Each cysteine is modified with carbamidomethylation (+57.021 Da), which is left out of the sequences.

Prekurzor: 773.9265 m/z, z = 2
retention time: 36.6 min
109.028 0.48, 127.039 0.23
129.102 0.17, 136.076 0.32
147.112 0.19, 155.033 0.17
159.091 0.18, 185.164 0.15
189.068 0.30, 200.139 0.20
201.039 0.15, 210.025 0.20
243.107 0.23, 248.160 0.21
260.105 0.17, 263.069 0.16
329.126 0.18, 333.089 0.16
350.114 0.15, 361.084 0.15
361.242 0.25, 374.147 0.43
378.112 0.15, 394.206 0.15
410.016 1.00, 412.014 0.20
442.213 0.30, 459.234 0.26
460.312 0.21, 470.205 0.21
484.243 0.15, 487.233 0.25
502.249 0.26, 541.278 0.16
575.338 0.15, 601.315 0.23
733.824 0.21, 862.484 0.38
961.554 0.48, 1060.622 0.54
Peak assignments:
m/z 147.112: y1 +K
m/z 248.160: y2 +T
m/z 361.242: y3 +I
m/z 460.312: y4 +V
m/z 575.338: y5 +D
m/z 862.484: y8 +SSL
m/z 961.554: y9 +V
m/z 1060.622: y10 +V
m/z 189.068: b2 +MG
m/z 260.105: b3 +A
m/z 374.147: b4 +N
m/z 487.233: b5 +I
m/z 129.102: y1-H2O
m/z 470.205: b5-NH3
m/z 459.234: a5
m/z 243.107: internal GAN
Putative peptide: MGANIVVSSLDVITK [very strong]
PTMs: none
Molecular formula: C67H119N17O22S
Calculated monoisotopic mass: 1545.8436 Da
Error: -3.3 ppm
Intensity explained: 44%
Bonds covered: 11 of 14
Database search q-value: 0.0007
Residues the ladder does not order: M1-G2, S8-L10

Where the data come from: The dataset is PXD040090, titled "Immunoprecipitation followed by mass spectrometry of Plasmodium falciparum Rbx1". Organism of origin: Plasmodium falciparum 3D7. Protein cleavage by trypsin. Spectra were recorded on Q Exactive HF using HCD fragmentation.